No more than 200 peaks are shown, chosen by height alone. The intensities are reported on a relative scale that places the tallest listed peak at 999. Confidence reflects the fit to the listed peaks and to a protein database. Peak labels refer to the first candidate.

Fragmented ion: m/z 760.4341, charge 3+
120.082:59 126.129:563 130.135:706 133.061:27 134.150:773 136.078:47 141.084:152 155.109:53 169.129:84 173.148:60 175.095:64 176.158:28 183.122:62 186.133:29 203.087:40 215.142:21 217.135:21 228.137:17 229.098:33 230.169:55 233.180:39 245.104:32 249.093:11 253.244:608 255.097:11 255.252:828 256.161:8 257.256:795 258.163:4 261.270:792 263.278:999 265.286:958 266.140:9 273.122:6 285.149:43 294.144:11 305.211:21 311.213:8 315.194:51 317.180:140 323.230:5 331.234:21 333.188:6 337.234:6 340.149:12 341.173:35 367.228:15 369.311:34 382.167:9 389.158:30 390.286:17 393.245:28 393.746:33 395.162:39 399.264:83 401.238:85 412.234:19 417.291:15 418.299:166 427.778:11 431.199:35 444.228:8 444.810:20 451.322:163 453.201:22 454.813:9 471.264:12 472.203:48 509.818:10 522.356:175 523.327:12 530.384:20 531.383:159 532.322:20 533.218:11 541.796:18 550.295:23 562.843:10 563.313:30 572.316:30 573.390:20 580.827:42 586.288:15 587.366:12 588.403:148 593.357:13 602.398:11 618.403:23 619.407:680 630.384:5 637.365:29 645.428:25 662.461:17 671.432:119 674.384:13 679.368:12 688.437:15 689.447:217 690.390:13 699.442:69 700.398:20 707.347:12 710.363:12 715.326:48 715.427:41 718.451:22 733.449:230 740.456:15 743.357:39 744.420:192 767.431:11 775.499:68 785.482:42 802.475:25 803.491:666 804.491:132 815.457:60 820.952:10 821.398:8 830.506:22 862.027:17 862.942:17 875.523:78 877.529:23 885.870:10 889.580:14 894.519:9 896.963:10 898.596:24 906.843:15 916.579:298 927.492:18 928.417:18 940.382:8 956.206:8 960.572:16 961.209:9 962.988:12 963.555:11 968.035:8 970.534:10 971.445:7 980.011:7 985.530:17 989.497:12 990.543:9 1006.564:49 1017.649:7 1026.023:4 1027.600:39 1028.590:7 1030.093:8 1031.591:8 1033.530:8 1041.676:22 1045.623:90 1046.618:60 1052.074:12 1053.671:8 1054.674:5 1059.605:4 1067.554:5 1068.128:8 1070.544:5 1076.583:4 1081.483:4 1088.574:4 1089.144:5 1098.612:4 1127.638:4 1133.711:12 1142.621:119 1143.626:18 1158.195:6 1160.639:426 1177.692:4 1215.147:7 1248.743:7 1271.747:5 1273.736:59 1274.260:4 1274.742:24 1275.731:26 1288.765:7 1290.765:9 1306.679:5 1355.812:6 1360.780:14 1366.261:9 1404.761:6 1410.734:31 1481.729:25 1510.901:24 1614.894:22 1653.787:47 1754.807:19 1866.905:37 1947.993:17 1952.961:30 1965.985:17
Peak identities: reporter (126.129), reporter (130.135), reporter (134.150), cleaved tag (305.211), y4++ (367.228), b1+ (418.299), y1+ (451.322), int. NLED (472.203), y2+ (522.356), b2+ (531.383), b3+ (588.403), y3+ (619.407), b4-H2O+ (671.432), b4+ (689.447), y4+ (733.449), a5+ (775.499), b5-H2O+ (785.482), b5+ (803.491), b5+ 13C (804.491), y6+ (875.523), b6+ (916.579), y7+ (1006.564), b7-H2O+ (1027.600), b7-NH3+ (1028.590), b7+ (1045.623), b7+ 13C (1046.618), b8-H2O+ (1142.621), b8-H2O+ 13C (1143.626), b8+ (1160.639), b9+ (1273.736), b9+ 13C (1274.742), b10+ (1404.761)
Proposed peptide: [+304.2071]-ILGTNLEDIMAANPAK[+304.2071]
Probability: 99%
Calculated monoisotopic mass: 2278.2852 Da
Error: -2.1 ppm
Share of listed intensity explained: 42%
Bond coverage: 14 of 15
Neutral mass: 2278.280 Da

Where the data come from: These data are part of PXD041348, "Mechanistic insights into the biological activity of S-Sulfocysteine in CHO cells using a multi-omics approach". The sample originates from Cricetulus griseus. Recorded for this sample: run type: fraction series; strain: CHO-K1 GS; material: cells; extract: tryptic peptides, high pH reversed-phase fraction; fraction: fraction 4. Enzyme used for proteolysis: trypsin. For these measurements the instrument was timsTOF Pro.